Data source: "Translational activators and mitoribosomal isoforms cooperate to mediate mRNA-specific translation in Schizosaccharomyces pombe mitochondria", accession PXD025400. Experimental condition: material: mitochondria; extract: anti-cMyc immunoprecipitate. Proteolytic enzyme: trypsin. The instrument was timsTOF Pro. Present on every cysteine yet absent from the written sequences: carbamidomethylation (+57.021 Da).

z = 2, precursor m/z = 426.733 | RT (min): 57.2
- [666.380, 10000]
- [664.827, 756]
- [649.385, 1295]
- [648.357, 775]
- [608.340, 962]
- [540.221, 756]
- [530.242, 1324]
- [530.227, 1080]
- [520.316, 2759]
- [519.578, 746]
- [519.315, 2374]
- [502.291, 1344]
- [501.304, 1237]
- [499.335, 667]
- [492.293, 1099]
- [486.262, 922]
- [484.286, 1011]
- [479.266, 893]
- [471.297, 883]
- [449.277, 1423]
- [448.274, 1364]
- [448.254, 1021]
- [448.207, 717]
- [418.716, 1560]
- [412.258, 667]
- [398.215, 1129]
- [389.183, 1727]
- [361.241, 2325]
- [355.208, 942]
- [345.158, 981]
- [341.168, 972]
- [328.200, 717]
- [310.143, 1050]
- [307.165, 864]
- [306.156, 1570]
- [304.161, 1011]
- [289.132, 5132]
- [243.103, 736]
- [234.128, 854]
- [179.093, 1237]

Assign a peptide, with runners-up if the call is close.
- WFASTLK 0.98

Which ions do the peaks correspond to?
361.24 (y3 +TLK) | 448.27 (y4 +S) | 519.32 (y5 +A) | 666.38 (y6 +F) | 501.30 (y5-H2O) | 502.29 (y5-NH3) | 306.16 (a2)

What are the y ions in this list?
y3, y4, y5 and y6.

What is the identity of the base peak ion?
The signal at m/z 666.380 is annotated y6: the last 6 residues (FASTLK), charge 1+.